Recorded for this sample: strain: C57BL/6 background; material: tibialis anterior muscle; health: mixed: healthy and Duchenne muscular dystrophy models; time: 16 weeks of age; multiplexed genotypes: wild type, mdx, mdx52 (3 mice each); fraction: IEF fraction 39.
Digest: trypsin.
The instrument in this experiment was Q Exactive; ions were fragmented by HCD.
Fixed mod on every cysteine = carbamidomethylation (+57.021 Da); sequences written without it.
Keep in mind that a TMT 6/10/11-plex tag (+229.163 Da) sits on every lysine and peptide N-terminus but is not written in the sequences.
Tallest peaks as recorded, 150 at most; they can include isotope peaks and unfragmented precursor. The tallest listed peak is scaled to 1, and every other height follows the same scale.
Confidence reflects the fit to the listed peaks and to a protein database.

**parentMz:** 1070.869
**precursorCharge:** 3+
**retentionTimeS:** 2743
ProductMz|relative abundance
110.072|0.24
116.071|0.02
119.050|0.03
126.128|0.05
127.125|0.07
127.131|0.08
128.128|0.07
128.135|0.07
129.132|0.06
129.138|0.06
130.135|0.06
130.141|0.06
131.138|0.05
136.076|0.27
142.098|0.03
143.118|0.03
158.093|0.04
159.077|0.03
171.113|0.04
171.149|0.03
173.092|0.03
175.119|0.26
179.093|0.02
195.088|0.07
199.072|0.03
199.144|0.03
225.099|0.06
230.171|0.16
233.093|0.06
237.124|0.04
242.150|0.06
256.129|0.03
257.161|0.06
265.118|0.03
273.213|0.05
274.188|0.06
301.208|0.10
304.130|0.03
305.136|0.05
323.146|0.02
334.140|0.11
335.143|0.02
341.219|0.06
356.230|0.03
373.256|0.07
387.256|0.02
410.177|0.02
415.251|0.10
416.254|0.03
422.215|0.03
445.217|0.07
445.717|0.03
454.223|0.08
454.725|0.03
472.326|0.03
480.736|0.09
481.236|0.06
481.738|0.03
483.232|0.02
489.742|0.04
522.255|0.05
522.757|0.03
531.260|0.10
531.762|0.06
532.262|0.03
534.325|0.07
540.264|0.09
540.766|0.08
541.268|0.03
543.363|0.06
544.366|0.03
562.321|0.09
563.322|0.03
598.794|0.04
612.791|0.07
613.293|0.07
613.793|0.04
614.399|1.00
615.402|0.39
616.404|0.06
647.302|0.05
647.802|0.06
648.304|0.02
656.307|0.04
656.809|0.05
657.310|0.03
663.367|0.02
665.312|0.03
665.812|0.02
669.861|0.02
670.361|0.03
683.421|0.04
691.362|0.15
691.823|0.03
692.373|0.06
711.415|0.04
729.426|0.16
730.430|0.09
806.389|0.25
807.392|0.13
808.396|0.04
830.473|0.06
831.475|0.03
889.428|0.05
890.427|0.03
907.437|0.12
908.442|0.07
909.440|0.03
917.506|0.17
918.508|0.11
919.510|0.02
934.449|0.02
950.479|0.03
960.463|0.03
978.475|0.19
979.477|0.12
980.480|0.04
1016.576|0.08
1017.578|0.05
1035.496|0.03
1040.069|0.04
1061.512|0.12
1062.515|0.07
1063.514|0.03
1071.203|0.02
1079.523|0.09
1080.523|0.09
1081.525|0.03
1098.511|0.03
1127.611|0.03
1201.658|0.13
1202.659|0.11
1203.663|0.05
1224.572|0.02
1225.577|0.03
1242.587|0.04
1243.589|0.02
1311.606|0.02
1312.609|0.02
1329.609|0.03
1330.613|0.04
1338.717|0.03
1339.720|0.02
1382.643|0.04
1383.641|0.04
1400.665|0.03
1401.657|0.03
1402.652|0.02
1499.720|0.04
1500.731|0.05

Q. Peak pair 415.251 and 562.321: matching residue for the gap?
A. The peaks are 147.070 apart, matching phenylalanine (F) with residue mass 147.068.

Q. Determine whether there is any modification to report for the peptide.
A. Yes, as follows: deamidation on N23.

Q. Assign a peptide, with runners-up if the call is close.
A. ANFEDTATYSAVATNSHGQVSTN(+0.98)AAVVVR - 99%

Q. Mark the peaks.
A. 614.40 y6+, 615.40 y6+ 13C, 136.08 imm(Y), 175.12 y1+, 806.39 b5+, 110.07 imm(H), 978.48 b7+, 917.51 y9+, 230.17 intact tag, 729.43 y7+, 691.36 b4+, 807.39 b5+ 13C, 1201.66 y12+, 907.44 b6+, 979.48 b7+ 13C, 1061.51 b8-H2O+, 1202.66 y12+ 13C, 918.51 y9+ 13C, 415.25 b2+, 301.21 b1+, 1079.52 b8+, 730.43 y7+ 13C, 562.32 b3+, 1080.52 b8+ 13C, 127.13 tag reporter, 1016.58 y10+, 1062.52 b8-H2O+ 13C, 128.14 tag reporter, 908.44 b6+ 13C, 534.33 a3+, 128.13 tag reporter, 195.09 int HG, 373.26 y3+, 127.13 tag reporter, 130.14 tag reporter, 242.15 int AVA, 543.36 y5+, 257.16 y2-NH3+, 129.13 tag reporter, 130.14 tag reporter, 616.40 y6+ 13C2, 225.10 int SH, 830.47 y8+, 129.14 tag reporter, 341.22 int AAVV, 274.19 y2+, 1017.58 y10+ 13C, 126.13 tag reporter, 131.14 tag reporter, 1203.66 y12+ 13C2, 889.43 b6-H2O+, 1500.73 b12+ 13C, 273.21 a1+, 158.09 y1-NH3+, 1499.72 b12+, 171.11 int AV, 1382.64 b11-H2O+, 980.48 b7+ 13C2, 808.40 b5+ 13C2, 1242.59 b9+, 237.12 int TY-CO, 1330.61 b10+ 13C, 1383.64 b11-H2O+ 13C, 1081.53 b8+ 13C2, 831.48 y8+ 13C, 143.12 int AV-CO, 1400.67 b11+, 1329.61 b10+, 1401.66 b11+ 13C, 1338.72 y13+, 173.09 int TA, 159.08 int SA, 1225.58 b9-H2O+ 13C, 356.23 y3-NH3+, 960.46 b7-H2O+, 199.14 int VV, 1063.51 b8-H2O+ 13C2, 544.37 y5+ 13C, 670.36 y13++ 13C, 1127.61 y11-NH3+, 890.43 b6-H2O+ 13C, 909.44 b6+ 13C2, 950.48 a7+, 422.22 int HGQV, 416.25 b2+ 13C, 472.33 y4+, 171.15 int VV-CO, 563.32 b3+ 13C, 265.12 int TY, 323.15 int HGQ, 669.86 y13++, 387.26 a2+, 1243.59 b9+ 13C, 663.37 a4+, 1312.61 b10-H2O+ 13C, 919.51 y9+ 13C2, 1311.61 b10-H2O+, 410.18 int SHGQ, 1224.57 b9-H2O+, 1339.72 y13+ 13C, 1402.65 b11+ 13C2

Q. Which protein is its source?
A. Myomesin 2 (Myom2, Q14BI5), residues 219 to 247.

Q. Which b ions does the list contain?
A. b1, b2, b3, b4, b5, b6, b7, b8, b9, b10, b11 and b12.

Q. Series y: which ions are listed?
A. y1, y2, y3, y4, y5, y6, y7, y8, y9, y10, y12 and y13.